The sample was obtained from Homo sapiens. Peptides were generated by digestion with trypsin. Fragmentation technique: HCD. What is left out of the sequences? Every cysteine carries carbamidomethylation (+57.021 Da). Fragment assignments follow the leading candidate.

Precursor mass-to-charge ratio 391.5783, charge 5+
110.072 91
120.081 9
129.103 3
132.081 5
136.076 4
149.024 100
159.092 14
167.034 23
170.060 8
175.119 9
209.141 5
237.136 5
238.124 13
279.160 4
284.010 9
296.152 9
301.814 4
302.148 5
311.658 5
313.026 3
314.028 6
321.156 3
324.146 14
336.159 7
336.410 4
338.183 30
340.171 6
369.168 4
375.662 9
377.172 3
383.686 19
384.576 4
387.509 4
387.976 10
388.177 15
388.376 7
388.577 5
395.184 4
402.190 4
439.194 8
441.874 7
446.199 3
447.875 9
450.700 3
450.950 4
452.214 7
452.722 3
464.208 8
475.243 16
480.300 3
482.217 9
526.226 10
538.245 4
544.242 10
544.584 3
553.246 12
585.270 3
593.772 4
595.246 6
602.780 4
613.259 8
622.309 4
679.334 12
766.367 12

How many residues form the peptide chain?
The peptide is 16 residues long.

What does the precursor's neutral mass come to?
In daltons, 1952.855, from (m/z − 1.00728) × 5.

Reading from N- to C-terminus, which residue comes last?
The residue is arginine (R).

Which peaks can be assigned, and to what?
110.072 H immonium, 338.183 y2, 383.686 y6++, 475.243 y3, 388.177 p-NH3^5, 324.146 b2, 159.092 W immonium, 238.124 y3++, 766.367 y6, 679.334 y5, 553.246 y9++, 544.242 y14+++, 387.976 p-H2O^5, 526.226 b9++, 447.875 y11+++, 120.081 F immonium, 482.217 b4, 175.119 y1, 296.152 a2, 375.662 b6++, 439.194 int(HVSD), 613.259 b5, 464.208 b4-H2O, 388.376 p-NH3^5 iso1, 452.214 y7++, 340.171 y5++, 595.246 b5-H2O, 311.658 y4++, 388.577 p-NH3^5 iso2, 237.136 int(HV), 209.141 int(HV-CO), 602.780 y10++, 402.190 y10+++, 622.309 y4, 593.772 y10-H2O++, 369.168 y9+++, 395.184 b3, 301.814 y7+++, 136.076 Y immonium, 377.172 b3-H2O, 321.156 y2-NH3

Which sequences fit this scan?
HWASMHVSDHSGFHYR
Reliability: 99%

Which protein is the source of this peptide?
Protein prenyltransferase alpha subunit repeat-containing protein 1 (PTAR1, Q7Z6K3), residues 225 to 240.

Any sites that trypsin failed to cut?
It has none.